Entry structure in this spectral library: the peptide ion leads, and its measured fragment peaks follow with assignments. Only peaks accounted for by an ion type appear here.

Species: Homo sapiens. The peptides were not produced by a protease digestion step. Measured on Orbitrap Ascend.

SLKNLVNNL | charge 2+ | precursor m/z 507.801
132.102	197	y1
173.129	999	a2
201.124	159	b2
229.093	162	int NN
229.118	174	y2-NH3
246.145	217	y2
327.202	143	int NLV
343.162	199	y3-NH3
360.189	197	y3
455.299	172	int KNLV
539.320	151	b5-NH3
556.346	540	b5
627.421	280	a6
638.391	162	b6-NH3
655.414	782	b6
752.430	159	b7-NH3
769.455	320	b7
797.454	191	y7-NH3
814.480	473	y7
866.476	208	b8-NH3
883.508	134	b8
Conf.: 0.99